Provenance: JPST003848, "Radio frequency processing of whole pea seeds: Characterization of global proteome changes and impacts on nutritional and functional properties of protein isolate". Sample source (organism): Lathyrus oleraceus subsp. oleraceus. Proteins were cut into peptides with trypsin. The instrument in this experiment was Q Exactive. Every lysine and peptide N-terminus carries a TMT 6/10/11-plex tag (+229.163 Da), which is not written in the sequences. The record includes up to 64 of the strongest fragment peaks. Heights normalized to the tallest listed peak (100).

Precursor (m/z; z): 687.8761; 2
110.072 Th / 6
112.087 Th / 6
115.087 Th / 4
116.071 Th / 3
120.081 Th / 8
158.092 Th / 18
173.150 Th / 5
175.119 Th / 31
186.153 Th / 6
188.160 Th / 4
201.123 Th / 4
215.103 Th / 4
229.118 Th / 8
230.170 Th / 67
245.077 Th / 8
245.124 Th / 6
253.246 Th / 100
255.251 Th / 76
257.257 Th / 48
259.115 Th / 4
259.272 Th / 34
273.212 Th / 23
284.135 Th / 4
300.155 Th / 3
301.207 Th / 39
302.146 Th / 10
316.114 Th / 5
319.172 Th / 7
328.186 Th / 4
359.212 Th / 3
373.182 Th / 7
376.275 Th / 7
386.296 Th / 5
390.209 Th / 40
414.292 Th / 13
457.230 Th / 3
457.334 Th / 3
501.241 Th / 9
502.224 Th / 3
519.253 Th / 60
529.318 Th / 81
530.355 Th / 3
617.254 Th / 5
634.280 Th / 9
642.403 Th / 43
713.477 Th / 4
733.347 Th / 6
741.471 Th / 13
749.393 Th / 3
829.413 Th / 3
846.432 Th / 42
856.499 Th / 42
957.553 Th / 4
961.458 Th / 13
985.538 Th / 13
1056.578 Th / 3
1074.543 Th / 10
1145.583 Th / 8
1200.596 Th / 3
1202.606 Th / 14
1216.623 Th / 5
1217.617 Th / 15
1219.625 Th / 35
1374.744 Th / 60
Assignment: AIDLVDEAGSR (confidence 99%)
Modifications: only the fixed ones
Chemical formula: C55[13C]4H100N15[15N]O21
Share of listed intensity explained: 64%
Cleavages seen: 9 of 10
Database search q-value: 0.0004
Precursor neutral mass: 1373.738 Da
Stretches of unproven order: G9-S10
Labelled peaks:
b(3)	529.318
tag ion	230.170
y(5)	519.253
precursor	1374.744
b(4)	642.403
y(8)	846.432
b(6)	856.499
y(4)	390.209
b(1)	301.207
y(1)	175.119
a(1)	273.212
y(1)-NH3	158.092
y(9)	961.458
b(2)	414.292
b(7)	985.538
b(5)	741.471
y(10)	1074.543
y(3)-NH3	302.146
y(6)	634.280
y(5)-H2O	501.241
DE internal	245.077
ID internal	229.118
y(3)	319.172
y(4)-NH3	373.182
y(7)	733.347
y(2)-NH3	245.124
R-NH3 immonium	112.087
a(2)	386.296
y(6)-NH3	617.254
DEA internal	316.114
ID-CO internal	201.123
VD internal	215.103
DLV internal	328.186
a(5)	713.477
b(8)	1056.578
LVDE internal	457.230
y(5)-NH3	502.224
y(8)-NH3	829.413